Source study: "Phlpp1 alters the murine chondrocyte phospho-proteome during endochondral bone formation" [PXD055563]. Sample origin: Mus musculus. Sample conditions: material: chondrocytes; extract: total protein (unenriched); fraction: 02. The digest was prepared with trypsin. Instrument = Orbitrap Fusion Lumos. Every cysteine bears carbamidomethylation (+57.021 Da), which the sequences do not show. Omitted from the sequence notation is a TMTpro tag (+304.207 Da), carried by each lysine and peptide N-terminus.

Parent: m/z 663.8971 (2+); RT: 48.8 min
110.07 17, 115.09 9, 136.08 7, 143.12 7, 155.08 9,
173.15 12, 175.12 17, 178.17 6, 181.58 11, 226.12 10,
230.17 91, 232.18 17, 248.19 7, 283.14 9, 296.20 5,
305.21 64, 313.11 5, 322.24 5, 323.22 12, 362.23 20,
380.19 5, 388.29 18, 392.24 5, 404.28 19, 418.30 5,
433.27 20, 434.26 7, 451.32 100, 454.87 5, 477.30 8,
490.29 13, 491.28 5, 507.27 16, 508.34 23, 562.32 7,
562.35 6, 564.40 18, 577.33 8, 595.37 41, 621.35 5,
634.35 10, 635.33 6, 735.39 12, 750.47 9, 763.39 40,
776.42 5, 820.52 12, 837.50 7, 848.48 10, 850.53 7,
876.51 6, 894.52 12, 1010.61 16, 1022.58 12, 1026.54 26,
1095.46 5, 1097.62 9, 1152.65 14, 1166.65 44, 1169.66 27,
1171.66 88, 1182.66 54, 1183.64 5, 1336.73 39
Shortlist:
- GAGSGELK - secure
Modifications: only the fixed ones
Formula: C45[13C]14H101N11[15N]4O18
Precursor mass error: -0.3 ppm
Intensity explained: 30%
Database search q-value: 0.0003
Precursor neutral mass: 1325.780 Da
Annotated peaks: 451.32 = y1, 564.40 = y2, 750.47 = y4, 837.50 = y5, 894.52 = y6, 362.23 = b1, 433.27 = b2, 490.29 = b3, 577.33 = b4, 634.35 = b5, 763.39 = b6, 876.51 = y6-H2O, 735.39 = a6, 305.21 = whole tag